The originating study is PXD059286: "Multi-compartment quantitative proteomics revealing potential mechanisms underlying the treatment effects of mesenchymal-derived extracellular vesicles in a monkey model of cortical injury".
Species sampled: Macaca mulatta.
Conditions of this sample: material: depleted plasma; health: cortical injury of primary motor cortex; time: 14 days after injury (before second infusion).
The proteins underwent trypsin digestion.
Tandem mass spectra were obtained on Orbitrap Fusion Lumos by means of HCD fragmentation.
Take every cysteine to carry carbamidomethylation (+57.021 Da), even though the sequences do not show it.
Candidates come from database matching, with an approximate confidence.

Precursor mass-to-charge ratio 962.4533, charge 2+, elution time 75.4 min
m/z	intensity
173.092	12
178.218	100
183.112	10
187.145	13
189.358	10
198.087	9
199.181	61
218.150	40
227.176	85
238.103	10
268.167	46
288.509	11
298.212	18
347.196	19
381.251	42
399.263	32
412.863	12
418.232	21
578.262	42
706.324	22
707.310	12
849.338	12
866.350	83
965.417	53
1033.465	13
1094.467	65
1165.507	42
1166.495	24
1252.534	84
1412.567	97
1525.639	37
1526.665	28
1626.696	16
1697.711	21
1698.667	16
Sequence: LLATLCSAEVCQCAEGK[Methyl]
Assignment confidence: uncertain
Other contenders: LLATLCSAEVCQCAE[Methyl]GK, outside chance
The fragments leave the site open.
Fragment annotation under the best match: 1412.567 [y12]; 227.176 [b2]; 1252.534 [y11]; 866.350 [y7]; 1094.467 [y9]; 199.181 [a2]; 965.417 [y8]; 1165.507 [y10]; 578.262 [y5]; 381.251 [b4-H2O]; 218.150 [y2]; 1525.639 [y13]; 399.263 [b4]; 706.324 [y6]; 418.232 [y4]; 1697.711 [y15]; 347.196 [y3]; 298.212 [b3]; 1626.696 [y14]; 849.338 [y7-NH3]; 173.092 [int AT]